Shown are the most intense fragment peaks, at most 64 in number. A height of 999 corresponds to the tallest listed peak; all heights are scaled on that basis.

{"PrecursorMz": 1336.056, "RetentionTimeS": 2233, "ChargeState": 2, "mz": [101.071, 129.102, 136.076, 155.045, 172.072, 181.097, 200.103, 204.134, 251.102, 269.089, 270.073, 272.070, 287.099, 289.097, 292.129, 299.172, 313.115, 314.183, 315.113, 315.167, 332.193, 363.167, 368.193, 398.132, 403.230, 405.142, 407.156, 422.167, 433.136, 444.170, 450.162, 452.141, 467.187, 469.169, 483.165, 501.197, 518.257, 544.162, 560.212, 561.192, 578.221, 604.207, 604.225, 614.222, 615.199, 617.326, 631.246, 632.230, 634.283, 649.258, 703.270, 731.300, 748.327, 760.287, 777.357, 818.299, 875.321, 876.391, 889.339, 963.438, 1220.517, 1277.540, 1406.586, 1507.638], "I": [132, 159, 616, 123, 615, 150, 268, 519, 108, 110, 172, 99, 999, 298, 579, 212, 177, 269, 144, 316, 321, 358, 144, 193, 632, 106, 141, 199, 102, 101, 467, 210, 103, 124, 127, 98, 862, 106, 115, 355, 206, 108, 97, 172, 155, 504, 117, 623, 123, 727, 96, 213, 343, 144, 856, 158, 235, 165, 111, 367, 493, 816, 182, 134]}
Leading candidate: NGDYQAVQC(+57.02)QTEGPC(+57.02)WC(+57.02)VDAQGK 99%
PTMs: carbamidomethylation on C9, carbamidomethylation on C15 and carbamidomethylation on C17; Chemical formula: C109H163N33O40S3; Calculated monoisotopic mass: 2670.0897 Da; Bonds covered: 18 of 22; From protein: Thyroglobulin (TG, P01266); Order not shown by the fragments: N1-G2, C9-Q10, P14-C15, G22-K23
Identified fragments:
y2	204.134
y3	332.193
y4	403.230
y5	518.257
y6	617.326
y7	777.357
y8	963.438
y10	1220.517
y11	1277.540
y12	1406.586
y13	1507.638
b2	172.072
b3	287.099
b4	450.162
b5	578.221
b6	649.258
b7	748.327
b8	876.391
y1-H2O	129.102
y3-H2O	314.183
y3-NH3	315.167
b2-NH3	155.045
b3-H2O	269.089
b3-NH3	270.073
b4-NH3	433.136
b5-H2O	560.212
b5-NH3	561.192
b6-H2O	631.246
b6-NH3	632.230
b7-NH3	731.300
a4	422.167
internal QA	200.103
internal QC(+57.02)	289.097
internal YQ	292.129
internal QAV	299.172
internal GPC(+57.02)	315.113
internal YQA	363.167
internal DYQ	407.156
internal PC(+57.02)W	444.170
internal PC(+57.02)WC(+57.02)V	703.270
internal PC(+57.02)WC(+57.02)VD	818.299
immonium Q	101.071
immonium Y	136.076

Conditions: The material is from Homo sapiens. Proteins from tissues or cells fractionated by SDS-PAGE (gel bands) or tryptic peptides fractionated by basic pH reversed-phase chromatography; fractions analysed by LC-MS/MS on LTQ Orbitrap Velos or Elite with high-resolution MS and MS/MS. Sample conditions: clinical group: histologically normal; time: adult; material: heart; extract: SDS-PAGE gel protein fractionation; method: gel fractionation, LTQ Orbitrap Velos; fraction: 13. Enzyme used for proteolysis: trypsin. Tandem mass spectra were obtained by HCD.